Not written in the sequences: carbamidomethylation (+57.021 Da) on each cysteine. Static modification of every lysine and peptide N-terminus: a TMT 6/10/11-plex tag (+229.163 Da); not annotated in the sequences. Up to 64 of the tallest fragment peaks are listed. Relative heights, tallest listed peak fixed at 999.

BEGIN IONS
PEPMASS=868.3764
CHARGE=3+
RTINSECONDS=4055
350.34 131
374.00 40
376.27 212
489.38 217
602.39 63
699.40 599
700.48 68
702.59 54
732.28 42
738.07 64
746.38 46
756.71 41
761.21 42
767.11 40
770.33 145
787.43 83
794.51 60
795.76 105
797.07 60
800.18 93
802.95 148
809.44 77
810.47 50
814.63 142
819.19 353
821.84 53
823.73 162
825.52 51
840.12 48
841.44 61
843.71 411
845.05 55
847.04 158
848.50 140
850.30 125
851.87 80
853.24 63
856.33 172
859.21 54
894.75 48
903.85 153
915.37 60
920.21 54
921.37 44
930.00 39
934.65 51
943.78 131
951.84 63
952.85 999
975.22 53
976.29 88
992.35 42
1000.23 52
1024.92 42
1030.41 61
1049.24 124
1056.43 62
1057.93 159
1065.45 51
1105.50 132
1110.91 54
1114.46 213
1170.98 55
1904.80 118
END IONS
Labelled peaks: y1 +K 376.27; y2 +L 489.38; y3 +I 602.39; y4 +P 699.40; y4^2 350.34; y6 +DT 915.37; y7 +D 1030.41; y12^2 814.63; b4 732.28; b6 +DE 976.29; b11^2 787.43; b12^2 +D 845.05; b14 +DT 1904.80; b14^2 952.85; b16^2 +PI 1057.93; b17^2 +L 1114.46; y15-H3PO4^2 951.84; y16-H2O^2 1056.43; b10-H3PO4^2 702.59; b12-H3PO4^2 795.76; b13-H3PO4^2 853.24; b14-H3PO4^2 903.85; b14-H2O^2 943.78; a5 819.19; b16-H2O^2 or b16-NH3^2 1049.24; b7 or b17-H2O^2 1105.50; y4+i 700.48
Putative IDs:
  DEEEDEES(ph)DDADDTPILK [0.99]
Modifications: phosphorylation on S8
Intensity explained: 60%
Backbone bonds with an ion: 8 of 17
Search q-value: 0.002
Organism: Homo sapiens
Neutral mass: 2602.107 Da
Residues whose order the peaks leave open: D1-E4, D5-E6, E7-A11, D13-T14

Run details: Sample from Homo sapiens. Sample conditions: strain: HEK293T; material: cells; extract: phosphopeptide enrichment (Fe-NTA); fraction: 1. Protein digestion was performed with trypsin. Acquired on Orbitrap Fusion Lumos with CID. The fragment scans are low resolution (about ±0.5 m/z).